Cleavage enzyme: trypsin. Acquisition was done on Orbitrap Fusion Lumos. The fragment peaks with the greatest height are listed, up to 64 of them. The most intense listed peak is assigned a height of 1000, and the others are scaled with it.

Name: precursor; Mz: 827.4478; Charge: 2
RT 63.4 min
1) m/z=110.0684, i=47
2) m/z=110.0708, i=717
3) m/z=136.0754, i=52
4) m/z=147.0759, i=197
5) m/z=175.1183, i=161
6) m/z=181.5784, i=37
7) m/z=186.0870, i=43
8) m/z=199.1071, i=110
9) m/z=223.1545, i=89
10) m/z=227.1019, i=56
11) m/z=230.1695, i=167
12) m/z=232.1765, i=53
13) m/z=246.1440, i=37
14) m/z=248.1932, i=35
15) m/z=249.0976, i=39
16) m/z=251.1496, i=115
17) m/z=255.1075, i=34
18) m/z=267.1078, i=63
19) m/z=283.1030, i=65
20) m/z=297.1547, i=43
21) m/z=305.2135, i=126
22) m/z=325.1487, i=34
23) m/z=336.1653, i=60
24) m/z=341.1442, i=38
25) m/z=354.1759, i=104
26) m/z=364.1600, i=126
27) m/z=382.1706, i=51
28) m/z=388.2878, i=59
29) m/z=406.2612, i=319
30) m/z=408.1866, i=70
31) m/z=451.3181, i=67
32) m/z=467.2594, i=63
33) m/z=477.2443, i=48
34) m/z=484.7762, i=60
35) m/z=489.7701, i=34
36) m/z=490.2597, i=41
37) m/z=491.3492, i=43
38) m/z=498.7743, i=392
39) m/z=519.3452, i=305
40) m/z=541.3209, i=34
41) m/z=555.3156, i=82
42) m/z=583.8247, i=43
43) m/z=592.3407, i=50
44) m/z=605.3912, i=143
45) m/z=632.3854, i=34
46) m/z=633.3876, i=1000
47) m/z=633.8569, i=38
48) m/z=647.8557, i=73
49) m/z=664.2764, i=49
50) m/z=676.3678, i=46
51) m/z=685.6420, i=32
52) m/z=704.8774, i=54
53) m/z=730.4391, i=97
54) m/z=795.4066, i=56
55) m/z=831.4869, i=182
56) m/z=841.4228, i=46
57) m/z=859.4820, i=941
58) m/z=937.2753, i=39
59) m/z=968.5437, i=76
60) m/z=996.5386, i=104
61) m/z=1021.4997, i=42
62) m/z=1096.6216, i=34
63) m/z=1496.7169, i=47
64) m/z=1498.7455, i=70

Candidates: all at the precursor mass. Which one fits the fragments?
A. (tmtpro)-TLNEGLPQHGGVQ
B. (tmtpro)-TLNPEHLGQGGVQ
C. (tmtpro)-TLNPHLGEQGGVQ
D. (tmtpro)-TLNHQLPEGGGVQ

Option B, (tmtpro)-TLNPEHLGQGGVQ.

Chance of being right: 0.99
Fragment matches:
* 110.0708 = imm. H
* 147.0759 = y1
* 186.0870 = internal GQ
* 199.1071 = internal PE-28
* 223.1545 = internal HL-28
* 227.1019 = internal PE
* 246.1440 = y2
* 249.0976 = internal EH-18
* 251.1496 = internal HL
* 267.1078 = internal EH
* 305.2135 = whole tag
* 341.1442 = internal NPE
* 364.1600 = internal PEH
* 406.2612 = b1
* 477.2443 = internal PEHL
* 489.7701 = b6-18^2+
* 490.2597 = b6-17^2+
* 491.3492 = a2
* 498.7743 = b6^2+
* 519.3452 = b2
* 555.3156 = b7^2+
* 583.8247 = b8^2+
* 605.3912 = a3
* 633.3876 = b3
* 647.8557 = b9^2+
* 676.3678 = b10^2+
* 704.8774 = b11^2+
* 730.4391 = b4
* 795.4066 = y8
* 831.4869 = a5
* 859.4820 = b5
* 968.5437 = a6
* 996.5386 = b6
* 1021.4997 = y10